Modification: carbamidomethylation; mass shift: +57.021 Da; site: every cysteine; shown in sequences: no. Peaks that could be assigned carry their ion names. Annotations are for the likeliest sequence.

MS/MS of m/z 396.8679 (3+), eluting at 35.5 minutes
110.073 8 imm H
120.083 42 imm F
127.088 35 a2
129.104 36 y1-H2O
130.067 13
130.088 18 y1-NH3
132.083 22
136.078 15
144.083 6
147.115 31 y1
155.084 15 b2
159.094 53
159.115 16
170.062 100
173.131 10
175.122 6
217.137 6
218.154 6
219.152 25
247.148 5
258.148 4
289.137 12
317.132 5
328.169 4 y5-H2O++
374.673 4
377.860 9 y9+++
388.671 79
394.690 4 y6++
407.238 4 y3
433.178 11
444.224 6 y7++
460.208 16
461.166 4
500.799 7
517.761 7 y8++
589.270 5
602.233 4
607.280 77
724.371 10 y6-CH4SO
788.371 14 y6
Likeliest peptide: GPFVDEHLM[Oxidation]K - 99%
Modified residues: oxidation on M9 | Monoisotopic mass: 1187.5645 Da | Precursor error: +14.6 ppm | Bonds covered: 6 of 9

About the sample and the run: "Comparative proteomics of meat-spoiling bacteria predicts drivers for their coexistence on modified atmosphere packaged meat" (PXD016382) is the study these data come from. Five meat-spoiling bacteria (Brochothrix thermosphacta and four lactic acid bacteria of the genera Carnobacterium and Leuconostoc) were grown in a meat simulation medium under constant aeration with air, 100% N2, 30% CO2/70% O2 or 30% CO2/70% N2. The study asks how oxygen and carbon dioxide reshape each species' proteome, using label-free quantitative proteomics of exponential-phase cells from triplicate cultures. Cells lysed in 8 M urea by bead beating, reduced (DTT), alkylated (chloroacetamide), trypsin digested, desalted; nanoLC C18 50 min gradient on Q Exactive HF-X, DDA, HCD, positive mode, label-free quantification. The digest was prepared with trypsin. Peptides were fragmented with HCD and the spectra were recorded on Q Exactive HF-X.